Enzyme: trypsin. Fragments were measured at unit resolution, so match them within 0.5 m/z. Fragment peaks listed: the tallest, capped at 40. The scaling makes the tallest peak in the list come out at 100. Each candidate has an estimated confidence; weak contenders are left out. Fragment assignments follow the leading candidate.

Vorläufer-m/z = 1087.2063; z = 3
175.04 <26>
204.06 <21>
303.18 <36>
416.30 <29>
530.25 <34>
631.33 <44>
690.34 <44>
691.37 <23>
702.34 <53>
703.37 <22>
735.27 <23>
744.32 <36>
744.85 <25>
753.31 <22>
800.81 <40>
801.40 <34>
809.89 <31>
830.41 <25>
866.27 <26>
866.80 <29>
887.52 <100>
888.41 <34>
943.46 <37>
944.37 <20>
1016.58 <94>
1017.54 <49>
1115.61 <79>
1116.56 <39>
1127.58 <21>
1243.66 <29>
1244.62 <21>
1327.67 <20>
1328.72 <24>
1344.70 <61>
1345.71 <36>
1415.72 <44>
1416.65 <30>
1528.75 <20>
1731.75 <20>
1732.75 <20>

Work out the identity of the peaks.
y_1 (175.04) | y_2 (303.18) | y_3 (416.30) | y_4 (530.25) | y_5 (631.33) | b_6 (690.34) | b_6 isotope (691.37) | y_6 (702.34) | y_6 isotope (703.37) | b_15-18(2+) (744.32) | b_15(2+) (753.31) | b_16-18(2+) (800.81) | b_16(2+) (809.89) | y_7 (830.41) | b_17(2+) (866.80) | y_8 (887.52) | y_8 isotope (888.41) | b_9 (943.46) | b_9 isotope (944.37) | y_9 (1016.58) | y_9 isotope (1017.54) | y_10 (1115.61) | y_10 isotope (1116.56) | y_11 (1243.66) | y_11 isotope (1244.62) | y_12-17 (1327.67) | y_12 (1344.70) | y_12 isotope (1345.71) | y_13 (1415.72) | y_13 isotope (1416.65) | y_14 (1528.75) | b_17 (1731.75) | b_17 isotope (1732.75)

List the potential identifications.
1. VREAMCPGVSGEDSSLLLATQVEGQATNLQR (confidence 99%)

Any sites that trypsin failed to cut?
The number of missed sites is 1: after R2.

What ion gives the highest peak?
Ion: y_8. m/z: 887.52. Corresponds to the last 8 residues (GQATNLQR), charge 1+.

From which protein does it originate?
Junction plakoglobin (JUP, P14923), residues 85 to 115.

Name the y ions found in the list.
y1, y2, y3, y4, y5, y6, y7, y8, y9, y10, y11, y12, y13 and y14.